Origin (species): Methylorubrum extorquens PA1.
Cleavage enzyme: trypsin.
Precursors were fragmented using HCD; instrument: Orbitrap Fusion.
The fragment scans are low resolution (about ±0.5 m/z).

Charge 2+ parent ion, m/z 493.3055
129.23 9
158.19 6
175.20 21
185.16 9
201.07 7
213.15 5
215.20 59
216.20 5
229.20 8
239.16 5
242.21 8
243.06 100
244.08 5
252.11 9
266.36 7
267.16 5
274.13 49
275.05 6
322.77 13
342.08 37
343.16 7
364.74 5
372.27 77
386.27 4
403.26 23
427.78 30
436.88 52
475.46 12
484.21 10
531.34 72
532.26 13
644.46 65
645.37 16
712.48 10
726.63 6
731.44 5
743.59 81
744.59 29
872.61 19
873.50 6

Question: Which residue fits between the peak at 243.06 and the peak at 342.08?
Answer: Observed difference: 99.02. Matching residue: valine (V). Residue mass: 99.07.

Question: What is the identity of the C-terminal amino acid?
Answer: Arginine, written R.

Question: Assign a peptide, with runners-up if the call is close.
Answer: {"IEVIKEVR": "near certain, 99%"}

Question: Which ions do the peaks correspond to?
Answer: 158.19 y1-NH3+, 175.20 y1+, 215.20 a2+, 243.06 b2+, 266.36 y4++, 274.13 y2+, 322.77 y5++, 342.08 b3+, 372.27 y6++, 386.27 y3-NH3+, 403.26 y3+, 427.78 y7-H2O++, 436.88 y7++, 484.21 parent-H2O++, 531.34 y4+, 532.26 y4+ isotope, 644.46 y5+, 645.37 y5+ isotope, 712.48 b6+, 726.63 y6-NH3+, 743.59 y6+, 744.59 y6+ isotope, 872.61 y7+, 873.50 y7+ isotope

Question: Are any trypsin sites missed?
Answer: Missed cleavages: 1; C-terminal to K5.

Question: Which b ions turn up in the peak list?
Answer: b2, b3 and b6.

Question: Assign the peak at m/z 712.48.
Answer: That peak, m/z 712.48, is b6+: the first 6 residues (IEVIKE), charge 1+.